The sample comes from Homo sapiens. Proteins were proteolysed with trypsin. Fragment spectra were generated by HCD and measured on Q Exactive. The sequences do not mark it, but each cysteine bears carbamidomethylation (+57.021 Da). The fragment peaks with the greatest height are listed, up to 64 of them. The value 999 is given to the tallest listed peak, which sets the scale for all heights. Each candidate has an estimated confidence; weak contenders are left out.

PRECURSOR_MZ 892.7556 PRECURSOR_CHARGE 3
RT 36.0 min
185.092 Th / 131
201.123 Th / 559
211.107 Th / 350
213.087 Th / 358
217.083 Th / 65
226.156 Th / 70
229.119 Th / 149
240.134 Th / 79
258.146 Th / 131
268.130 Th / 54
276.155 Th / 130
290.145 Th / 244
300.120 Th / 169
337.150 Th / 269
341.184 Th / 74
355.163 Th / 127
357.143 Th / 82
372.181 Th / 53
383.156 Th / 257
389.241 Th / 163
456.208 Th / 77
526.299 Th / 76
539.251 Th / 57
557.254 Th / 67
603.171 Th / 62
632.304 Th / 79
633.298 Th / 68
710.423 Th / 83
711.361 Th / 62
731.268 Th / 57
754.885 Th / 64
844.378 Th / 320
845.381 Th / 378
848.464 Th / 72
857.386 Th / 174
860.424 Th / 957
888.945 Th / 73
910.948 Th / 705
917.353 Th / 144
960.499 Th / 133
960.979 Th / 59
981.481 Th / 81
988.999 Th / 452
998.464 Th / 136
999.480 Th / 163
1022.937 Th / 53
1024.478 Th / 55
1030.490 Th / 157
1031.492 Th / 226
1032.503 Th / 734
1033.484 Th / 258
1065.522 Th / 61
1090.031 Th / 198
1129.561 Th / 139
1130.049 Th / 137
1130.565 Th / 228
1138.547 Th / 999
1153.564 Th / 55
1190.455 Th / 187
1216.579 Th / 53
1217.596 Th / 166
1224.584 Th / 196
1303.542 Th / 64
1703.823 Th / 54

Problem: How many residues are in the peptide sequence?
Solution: Number of residues: 26.

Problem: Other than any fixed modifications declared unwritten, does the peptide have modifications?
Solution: None.

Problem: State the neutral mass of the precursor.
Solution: First m/z − 1.00728, then × 3: 2675.245 Da.

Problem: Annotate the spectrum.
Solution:
290.145	y2
844.378	y7
998.464	y9
711.361	y13++
754.885	y14++
860.424	y16++
910.948	y17++
960.499	y18++
988.999	y19++
1032.503	y20++
1090.031	y21++
1138.547	y22++
1224.584	y24++
229.119	b2
981.481	b20++
1129.561	y22-H2O++
1130.049	y22-NH3++
211.107	b2-H2O
268.130	b3-H2O
383.156	b4-H2O
201.123	a2
258.146	a3
185.092	DP-CO internal
213.087	DP internal
300.120	PDS internal
357.143	PDSG internal
456.208	PDSGV internal
557.254	PDSGVT internal

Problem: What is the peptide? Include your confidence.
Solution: EVGDPDSGVTPNSGPLRPGEQAPEDR (confidence 0.99)

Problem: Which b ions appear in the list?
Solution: b2 and b20.

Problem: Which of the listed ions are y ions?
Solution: y2, y7, y9, y13, y14, y16, y17, y18, y19, y20, y21, y22 and y24.

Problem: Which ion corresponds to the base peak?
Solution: m/z 1138.547 corresponds to y22++, i.e. the last 22 residues (PDSGVTPNSGPLRPGEQAPEDR), charge 2+.

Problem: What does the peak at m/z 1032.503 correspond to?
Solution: Identity of m/z 1032.503: y20++ - the last 20 residues (SGVTPNSGPLRPGEQAPEDR), charge 2+.